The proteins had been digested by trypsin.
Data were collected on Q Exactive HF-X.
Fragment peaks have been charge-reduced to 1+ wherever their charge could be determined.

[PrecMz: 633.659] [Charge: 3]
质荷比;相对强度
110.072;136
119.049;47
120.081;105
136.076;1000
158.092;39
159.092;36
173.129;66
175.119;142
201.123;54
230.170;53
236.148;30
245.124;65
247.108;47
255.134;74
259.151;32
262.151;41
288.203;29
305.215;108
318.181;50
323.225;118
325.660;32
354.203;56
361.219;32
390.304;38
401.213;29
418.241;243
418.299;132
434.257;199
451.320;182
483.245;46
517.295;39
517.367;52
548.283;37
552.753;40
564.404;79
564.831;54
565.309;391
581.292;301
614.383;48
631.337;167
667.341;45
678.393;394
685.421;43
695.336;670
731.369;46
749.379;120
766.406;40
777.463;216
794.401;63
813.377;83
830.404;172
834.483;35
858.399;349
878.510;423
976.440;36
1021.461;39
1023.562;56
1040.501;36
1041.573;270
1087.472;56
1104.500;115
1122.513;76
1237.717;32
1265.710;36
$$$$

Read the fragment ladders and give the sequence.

The precursor appears at m/z 633.659 with charge 3+; its neutral mass is 1897.955 Da.

Reading the y ions from the C-terminus, with water plus a proton (19.018) as the start:
y1 175.119: +156.101 = R
y2 262.151: +87.032 = S
y3 361.219: +99.068 = V
y4 418.241: +57.022 = G
y5 565.309: +147.068 = F
y6 678.393: +113.084 = L/I
y7 777.463: +99.070 = V
y8 878.510: +101.047 = T
y9 1041.573: +163.063 = Y
From the last y ion to the whole peptide (MH+): 857.39 = an unread stretch

b series from the N-terminal end, starting value H+ (1.007):
b1 434.257: +433.250 = E with the terminal +304.21
b2 581.292: +147.035 = M(+15.99)
b3 695.336: +114.044 = N
b4 858.399: +163.063 = Y
b5 1021.461: +163.062 = Y
b6 1122.513: +101.052 = T

Record: peptide (tmtpro)-EM(ox)NYYTVLFGVSR, matched; mass 1897.957 Da, calculated. The ladders do not distinguish L from I.

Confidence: 99%
Assigned peaks:
175.119 → y1
262.151 → y2
361.219 → y3
418.241 → y4
565.309 → y5
678.393 → y6
777.463 → y7
878.510 → y8
1041.573 → y9
434.257 → b1
581.292 → b2
695.336 → b3
858.399 → b4
1021.461 → b5
1122.513 → b6
158.092 → y1-NH3
245.124 → y2-NH3
401.213 → y4-NH3
548.283 → y5-NH3
1023.562 → y9-H2O
517.295 → b2-CH4SO
631.337 → b3-CH4SO
794.401 → b4-CH4SO
1104.500 → b6-H2O
667.341 → a3
830.404 → a4
173.129 → internal TV-CO
201.123 → internal TV
318.181 → internal LFG
120.081 → imm. F
136.076 → imm. Y
305.215 → tag ion